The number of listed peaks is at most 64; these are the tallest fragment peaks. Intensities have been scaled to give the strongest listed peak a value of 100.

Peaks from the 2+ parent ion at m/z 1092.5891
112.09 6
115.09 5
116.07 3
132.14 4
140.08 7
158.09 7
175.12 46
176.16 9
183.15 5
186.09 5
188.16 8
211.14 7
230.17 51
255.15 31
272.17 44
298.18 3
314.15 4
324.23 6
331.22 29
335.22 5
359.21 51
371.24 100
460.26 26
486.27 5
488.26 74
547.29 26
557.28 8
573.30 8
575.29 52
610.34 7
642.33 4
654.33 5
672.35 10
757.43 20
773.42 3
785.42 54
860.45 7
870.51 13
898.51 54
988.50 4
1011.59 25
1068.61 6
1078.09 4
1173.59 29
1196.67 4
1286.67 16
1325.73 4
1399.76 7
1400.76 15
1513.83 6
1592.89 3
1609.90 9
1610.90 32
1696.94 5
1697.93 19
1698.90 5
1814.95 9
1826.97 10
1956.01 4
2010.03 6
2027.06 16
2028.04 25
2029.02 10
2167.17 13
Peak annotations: 175.12 = y1, 272.17 = y2, 371.24 = y3, 486.27 = y4, 573.30 = y5, 773.42 = y7, 860.45 = y8, 988.50 = y9, 1173.59 = y11, 1286.67 = y12, 1399.76 = y13, 1609.90 = y15, 1696.94 = y16, 359.21 = b1, 488.26 = b2, 575.29 = b3, 785.42 = b5, 898.51 = b6, 1011.59 = b7, 1068.61 = b8, 1196.67 = b9, 1698.90 = b14, 158.09 = y1-NH3, 255.15 = y2-NH3, 557.28 = b3-H2O, 654.33 = b4-H2O, 331.22 = a1, 460.26 = a2, 547.29 = a3, 757.43 = a5, 870.51 = a6, 183.15 = int PL-CO, 186.09 = int GQ, 211.14 = int PL, 298.18 = int SPL, 314.15 = int GQQ, 324.23 = int PLL, 112.09 = imm. R-NH3, 230.17 = intact tag
Assignment: [TMT6plex]-EESPLLIGQQSTVSDVPR
Certainty: 99%
PTMs: a TMT 6/10/11-plex tag on the N-terminus | Molecular formula: C91[13C]4H159N24[15N]O33 | Theoretical neutral mass: 2183.1637 Da | Error: -0.0 ppm | Share of listed intensity explained: 78% | Bond coverage: 15 of 17 | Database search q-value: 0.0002 | Species: Homo sapiens | Measured neutral mass: 2183.164 Da

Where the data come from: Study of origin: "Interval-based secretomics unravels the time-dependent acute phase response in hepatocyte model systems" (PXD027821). The sample under study is from Homo sapiens. Recorded for this sample: material: secretome (cell culture supernatant). For digestion, trypsin was used. What were the spectra measured on? Q Exactive.